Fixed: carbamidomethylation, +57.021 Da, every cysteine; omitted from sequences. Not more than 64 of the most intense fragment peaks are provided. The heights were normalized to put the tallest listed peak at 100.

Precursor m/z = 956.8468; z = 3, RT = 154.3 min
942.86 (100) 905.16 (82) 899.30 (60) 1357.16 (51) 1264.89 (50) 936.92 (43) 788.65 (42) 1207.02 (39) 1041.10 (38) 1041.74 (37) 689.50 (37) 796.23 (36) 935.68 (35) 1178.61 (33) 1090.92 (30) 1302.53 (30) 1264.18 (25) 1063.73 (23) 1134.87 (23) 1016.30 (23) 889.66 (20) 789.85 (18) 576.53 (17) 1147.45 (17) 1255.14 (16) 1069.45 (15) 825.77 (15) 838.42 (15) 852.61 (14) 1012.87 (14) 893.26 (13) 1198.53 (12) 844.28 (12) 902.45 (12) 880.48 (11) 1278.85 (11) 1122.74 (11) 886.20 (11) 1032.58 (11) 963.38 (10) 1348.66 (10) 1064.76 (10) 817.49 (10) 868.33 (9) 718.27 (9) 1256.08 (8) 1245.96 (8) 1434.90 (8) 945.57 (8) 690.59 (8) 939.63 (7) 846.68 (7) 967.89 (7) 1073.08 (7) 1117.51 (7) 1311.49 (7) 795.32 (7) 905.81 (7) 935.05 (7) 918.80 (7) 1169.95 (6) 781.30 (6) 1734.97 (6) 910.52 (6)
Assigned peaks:
y5 576.53
y6 689.50
y7 788.65
y8 935.68
y9 1063.73
y10 1134.87
y14²⁺ 796.23
y15²⁺ 852.61
y16²⁺ 902.45
y18²⁺ 1016.30
y19²⁺ 1073.08
y21²⁺ 1178.61
y22²⁺ 1207.02
y24³⁺ 886.20
y25²⁺ 1357.16
y25³⁺ 905.16
b8 838.42
b12 1278.85
b16 1734.97
b16²⁺ 868.33
b18²⁺ 967.89
b19²⁺ 1041.10
b20²⁺ 1090.92
b21²⁺ 1147.45
b24²⁺ 1311.49
y8-NH3 918.80
y16-H2O²⁺ 893.26
b24-H2O²⁺ 1302.53
y13²⁺ or b13²⁺ 718.27
b23-H2O²⁺ or y11-H2O 1245.96
y13 or b13 1434.90
y6 isotope 690.59
y9 isotope 1064.76
Rank 1: (+43.01)-IGQDGPNLLDVIRNGEAQFVINTLTK - 60%
Observed mass: 2867.519 Da

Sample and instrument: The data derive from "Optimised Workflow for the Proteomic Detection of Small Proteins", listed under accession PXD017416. The sample derives from Bacillus subtilis subsp. subtilis str. 168. Sample conditions: strain: 168 trp+; material: cells; extract: Lys-C digest; method: LTQ Orbitrap Elite, CID. Precursor fragmentation: CID. Fragment tolerance: 0.5 m/z.